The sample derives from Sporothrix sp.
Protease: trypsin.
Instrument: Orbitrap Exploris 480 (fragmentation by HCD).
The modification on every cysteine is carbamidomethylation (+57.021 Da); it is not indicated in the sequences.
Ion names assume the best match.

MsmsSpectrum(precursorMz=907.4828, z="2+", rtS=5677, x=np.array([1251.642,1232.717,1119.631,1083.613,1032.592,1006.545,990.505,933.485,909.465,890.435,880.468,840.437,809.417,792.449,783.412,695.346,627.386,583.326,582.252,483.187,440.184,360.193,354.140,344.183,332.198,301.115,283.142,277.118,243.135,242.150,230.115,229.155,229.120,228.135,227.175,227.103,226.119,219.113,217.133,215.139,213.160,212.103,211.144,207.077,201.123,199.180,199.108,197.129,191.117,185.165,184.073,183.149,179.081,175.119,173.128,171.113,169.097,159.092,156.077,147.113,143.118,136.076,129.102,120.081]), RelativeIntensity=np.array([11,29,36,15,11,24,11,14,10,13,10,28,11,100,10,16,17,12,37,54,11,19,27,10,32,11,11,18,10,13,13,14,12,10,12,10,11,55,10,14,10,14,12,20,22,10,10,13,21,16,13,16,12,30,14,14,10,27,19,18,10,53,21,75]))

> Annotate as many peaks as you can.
{"y1": 175.119, "y7": 792.449, "y9": 1006.545, "y10": 1119.631, "y11": 1232.717, "b1": 207.077, "b2": 354.140, "b3": 483.187, "b4": 582.252, "b5": 695.346, "a1": 179.081, "internal-VI-CO": 185.165, "internal-IL-CO": 199.180, "internal-EV-CO": 201.123, "internal-VI": 213.160, "internal-PQ": 226.119, "internal-IL": 227.175, "internal-EV": 229.120, "internal-FE": 277.118, "immonium F": 120.081, "immonium Y": 136.076}

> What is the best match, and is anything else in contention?
[Carbamyl]-YFEVILVDPQHAAIR - good